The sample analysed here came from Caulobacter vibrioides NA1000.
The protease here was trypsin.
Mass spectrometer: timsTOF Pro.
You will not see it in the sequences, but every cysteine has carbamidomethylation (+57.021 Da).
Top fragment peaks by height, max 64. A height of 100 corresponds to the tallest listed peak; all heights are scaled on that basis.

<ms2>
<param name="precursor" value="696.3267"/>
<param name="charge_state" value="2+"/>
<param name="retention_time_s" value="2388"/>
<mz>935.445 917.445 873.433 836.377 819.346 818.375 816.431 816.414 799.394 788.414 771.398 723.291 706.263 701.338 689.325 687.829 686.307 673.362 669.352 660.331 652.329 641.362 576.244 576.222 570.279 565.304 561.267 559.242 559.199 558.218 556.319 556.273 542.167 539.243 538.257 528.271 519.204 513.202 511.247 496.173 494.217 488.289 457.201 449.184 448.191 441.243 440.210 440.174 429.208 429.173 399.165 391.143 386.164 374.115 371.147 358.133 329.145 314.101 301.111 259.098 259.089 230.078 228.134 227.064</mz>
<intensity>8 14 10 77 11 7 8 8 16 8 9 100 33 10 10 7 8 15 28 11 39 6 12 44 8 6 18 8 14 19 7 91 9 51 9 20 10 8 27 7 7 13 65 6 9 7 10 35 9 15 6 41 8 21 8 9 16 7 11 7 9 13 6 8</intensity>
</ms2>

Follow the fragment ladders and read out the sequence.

For the precursor at m/z 696.3267 in charge state 2+, the neutral mass is 1390.639 Da.

Start at 19.018 (water plus a proton) and follow the y series from the C-terminus:
y? 391.143: +372.125 = residues left unassigned
y? 519.204: +128.061 = Q
y? 576.222: +57.018 = G
y? 723.291: +147.069 = F
y? 836.377: +113.086 = L/I
y? 935.445: +99.068 = V
From: last y ion; to: whole peptide (MH+); difference: 456.20 = residues left unassigned

b series, read from the N-terminus, beginning at a proton (1.007):
b2 230.078: +229.071 = a gap that could be D + N
b3 329.145: +99.067 = V
b4 386.164: +57.019 = G
b5 457.201: +71.037 = A
b6 556.273: +99.072 = V
b7 669.352: +113.079 = L/I
b8 816.431: +147.079 = F
b9 873.433: +57.002 = G

Combined: [229.071 Da]VGAVLFGQ[372.125 Da]. These steps give only the mass of each gap. I and L are not distinguished.

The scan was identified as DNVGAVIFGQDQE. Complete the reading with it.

229.071 = DN (calculated 229.070)
372.125 = DQE (calculated 372.128)
Calculated mass 1390.636 Da; observed 1390.639 Da.

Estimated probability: 99%
Identified fragments: y6 = 723.291 | b6 = 556.273 | y7 = 836.377 | b5 = 457.201 | b6-NH3 = 539.243 | y5 = 576.222 | y3 = 391.143 | b7-NH3 = 652.329 | b5-NH3 = 440.174 | y6-NH3 = 706.263 | b7 = 669.352 | y3-NH3 = 374.115 | y5-H2O = 558.218 | b3 = 329.145 | b8-NH3 = 799.394 | int GQDQ = 429.173 | y5-NH3 = 559.199 | y8-H2O = 917.445 | b2 = 230.078 | int GQD = 301.111 | y7-NH3 = 819.346 | y4 = 519.204 | b9 = 873.433 | a5 = 429.208 | y2-NH3 = 259.089 | b6-H2O = 538.257 | b8 = 816.431 | b4 = 386.164 | y8 = 935.445 | y7-H2O = 818.375 | int VGA = 228.134 | a7 = 641.362